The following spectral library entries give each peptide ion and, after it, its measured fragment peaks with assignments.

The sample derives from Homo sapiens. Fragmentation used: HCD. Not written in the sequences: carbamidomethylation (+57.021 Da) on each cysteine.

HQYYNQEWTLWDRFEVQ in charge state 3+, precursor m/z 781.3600
101.0713   24 <Q immonium>
102.0554   27 <E immonium>
110.0716   78 <H immonium>
115.0871   12
120.0810   57 <F immonium>
127.0868   8
129.0658   11 <y1-H2O>
129.1023   100
130.0501   63 <y1-NH3>
130.0650   72
130.0863   10
132.0806   9
133.0430   9
136.0756   63 <Y immonium>
141.1020   8
143.1179   13
147.0764   70 <y1>
147.1131   17
155.0812   10
155.0927   15
157.1332   9
159.0766   8
159.0915   69 <W immonium>
169.0971   10
169.1333   17
171.0764   8
171.1124   12
173.1286   8
175.1191   44
181.0609   4
183.1132   11
183.1491   19
185.1649   22
186.1243   4
187.0872   7
187.1076   7
187.1440   19 <internal TL-CO>
197.1289   17 <internal TL-H2O>
199.1075   8
199.1802   10
201.1231   16
211.1440   8
213.0871   10
213.1597   17
215.1383   15 <internal TL>
216.0982   8
217.1333   7
226.1188   11
227.1024   8
227.1753   4
228.1337   10 <y2-H2O>
229.1169   15 <y2-NH3>
240.1346   7
242.1496   7
246.1451   20 <y2>
248.1131   8 <b2-H2O>
249.0978   27 <b2-NH3>
249.1221   5
253.0945   7
266.1245   34 <b2>
278.1135   7 <internal YN>
283.1104   13
284.1246   16
343.1584   8
369.2179   4
394.1509   8
397.2066   11
411.1777   17 <b3-H2O>
429.1873   24 <b3>
436.2282   12
438.2711   7
592.2496   16 <b4>
626.4029   6
631.3495   10
678.3581   18 <y5>
706.2958   14 <b5>
734.3251   9
778.3993   8
793.3829   26 <y6>
811.4116   8
816.4683   6
833.4003   7
834.3478   18 <b6>
835.3375   6
847.4115   7
848.3918   8
903.4716   12
920.4585   7
924.4674   10
962.4496   7 <y7-NH3>
963.3985   19 <b7>
978.5012   7
979.4665   42 <y7>
992.6337   19
1016.5658   8
1092.5511   13 <y8>
1093.5397   8
1115.5563   9
1193.5912   13 <y9>
1231.5781   7
Est. probability: 0.99

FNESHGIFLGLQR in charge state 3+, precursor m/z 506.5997
101.0709   2 <Q immonium>
102.0556   1 <E immonium>
103.0542   3
110.0712   16 <H immonium>
116.0708   1
120.0806   100 <F immonium>
129.1021   6
130.0648   1
130.0859   3
132.1016   2
136.0753   22
141.1019   2
143.1176   8 <internal GI-CO>
147.1122   3
158.0922   3 <y1-NH3>
159.0909   3
166.0857   1
171.1123   11 <internal GI>
173.1280   4
175.1187   13 <y1>
182.0809   3
183.1493   3
185.1638   1
195.0871   3 <internal HG>
197.1034   1 <internal SH-CO>
197.1281   3
199.1800   7
201.1231   5
211.1434   2
213.1599   2
217.0972   6
225.0974   5 <internal SH>
227.1748   3
233.1640   7 <internal IF-CO>
235.1435   28
242.1494   20 <internal LQ>
244.0923   3 <internal NE>
245.1852   29
249.1588   9
261.1588   3 <internal IF>
262.1181   3 <b2>
263.1384   28
265.1546   3
277.1554   2
278.1547   2
282.1189   2 <internal SHG>
286.1501   3 <y2-NH3>
301.0608   2
303.1767   5 <y2>
304.1662   2
308.1712   1 <internal HGI>
313.2224   3
336.1295   3
341.2178   2
370.6731   3
376.2234   2
379.1872   4
411.1602   2 <internal ESHG>
416.2612   4 <y3>
445.2527   1
448.2300   3
456.2556   3 <y4-NH3>
462.2646   3
463.2661   8
473.2823   34 <y4>
490.2326   4
520.8026   4 <y9++>
524.2501   1
586.3658   12 <y5>
587.2986   2
587.3813   5
655.2486   3 <b6-NH3>
672.2776   3 <b6>
685.8611   2 <y12++>
702.3684   1
733.4324   14 <y6>
734.3716   2
757.3608   2 <a7>
768.3306   3 <b7-NH3>
785.3534   4 <b7>
846.5159   3 <y7>
903.5398   14 <y8>
932.4276   2 <b8>
1040.5919   2 <y9>
Est. probability: 0.99